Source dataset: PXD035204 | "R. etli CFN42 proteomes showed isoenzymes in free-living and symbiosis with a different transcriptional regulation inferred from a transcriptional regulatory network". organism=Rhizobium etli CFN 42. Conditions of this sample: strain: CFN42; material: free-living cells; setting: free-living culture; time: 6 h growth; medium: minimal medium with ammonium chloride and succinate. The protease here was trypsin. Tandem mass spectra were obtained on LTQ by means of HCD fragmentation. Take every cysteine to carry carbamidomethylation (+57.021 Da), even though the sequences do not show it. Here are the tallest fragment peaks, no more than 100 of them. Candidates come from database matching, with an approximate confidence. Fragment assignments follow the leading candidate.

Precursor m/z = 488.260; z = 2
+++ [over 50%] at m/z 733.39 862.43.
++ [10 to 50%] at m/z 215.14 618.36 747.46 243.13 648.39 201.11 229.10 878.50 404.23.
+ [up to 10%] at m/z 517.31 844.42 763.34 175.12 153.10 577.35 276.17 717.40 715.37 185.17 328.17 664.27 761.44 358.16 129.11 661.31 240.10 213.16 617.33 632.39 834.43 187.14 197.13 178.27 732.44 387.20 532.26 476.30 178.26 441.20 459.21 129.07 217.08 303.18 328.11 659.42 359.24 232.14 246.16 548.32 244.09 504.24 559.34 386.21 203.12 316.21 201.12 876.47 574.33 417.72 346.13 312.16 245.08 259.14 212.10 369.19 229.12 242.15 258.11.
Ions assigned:
- y1, 175.12
- y2, 276.17
- y3, 404.23
- y4, 517.31
- y5, 618.36
- y6, 733.39
- y7, 862.43
- b2, 243.13
- b3, 358.16
- b4, 459.21
- y2-17, 259.14
- y3-18, 386.21
- y3-17, 387.20
- y6-18, 715.37
- y7-18, 844.42
- b4-18, 441.20
- a2, 215.14
- int(DT), 217.08
- int(LQ), 242.15
- int(ED), 245.08
- int(EDT-18), 328.11
- int(EDT), 346.13
Best hit: IEDTLQTR
Conf.: high, 99%
Alternative assignments: none
Source protein: Hypothetical conserved protein (RHE_CH02340, Q2K7R6)
Location: 905-912
Taxon: Rhizobium etli
Neutral mass: 974.505 Da
Residues the ladder does not order: none